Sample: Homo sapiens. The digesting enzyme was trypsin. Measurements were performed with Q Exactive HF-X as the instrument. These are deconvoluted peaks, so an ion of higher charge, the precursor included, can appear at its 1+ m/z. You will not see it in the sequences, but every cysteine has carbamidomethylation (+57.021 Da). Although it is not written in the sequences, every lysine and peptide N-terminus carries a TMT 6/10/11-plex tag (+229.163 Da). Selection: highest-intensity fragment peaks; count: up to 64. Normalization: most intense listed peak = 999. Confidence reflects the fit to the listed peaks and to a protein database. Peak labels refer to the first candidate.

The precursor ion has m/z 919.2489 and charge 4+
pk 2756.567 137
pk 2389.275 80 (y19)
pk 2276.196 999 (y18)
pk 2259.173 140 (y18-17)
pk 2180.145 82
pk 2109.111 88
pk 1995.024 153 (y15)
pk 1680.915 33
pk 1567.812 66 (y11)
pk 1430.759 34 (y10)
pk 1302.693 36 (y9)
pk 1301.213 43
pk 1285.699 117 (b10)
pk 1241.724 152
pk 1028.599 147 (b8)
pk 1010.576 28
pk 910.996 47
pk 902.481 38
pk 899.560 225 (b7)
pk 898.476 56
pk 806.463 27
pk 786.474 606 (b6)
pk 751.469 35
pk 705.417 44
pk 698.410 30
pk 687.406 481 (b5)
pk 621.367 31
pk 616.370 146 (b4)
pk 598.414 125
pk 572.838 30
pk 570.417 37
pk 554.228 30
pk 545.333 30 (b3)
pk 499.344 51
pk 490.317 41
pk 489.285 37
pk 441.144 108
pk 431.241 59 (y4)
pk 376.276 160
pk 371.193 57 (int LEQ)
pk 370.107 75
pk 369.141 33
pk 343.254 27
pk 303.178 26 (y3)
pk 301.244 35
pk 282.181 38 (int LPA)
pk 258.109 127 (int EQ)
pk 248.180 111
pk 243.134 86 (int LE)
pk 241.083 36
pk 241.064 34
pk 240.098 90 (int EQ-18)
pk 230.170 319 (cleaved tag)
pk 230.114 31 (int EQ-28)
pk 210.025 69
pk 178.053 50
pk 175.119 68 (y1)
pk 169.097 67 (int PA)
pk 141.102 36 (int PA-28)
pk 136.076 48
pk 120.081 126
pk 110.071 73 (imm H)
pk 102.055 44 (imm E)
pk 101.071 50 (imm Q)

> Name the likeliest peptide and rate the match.
AMLAAVLEQELPALAENLHQEQKQEQGAR
Confidence: 99%

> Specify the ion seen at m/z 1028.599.
That peak, m/z 1028.599, is b8: the first 8 residues (AMLAAVLE), charge 1+.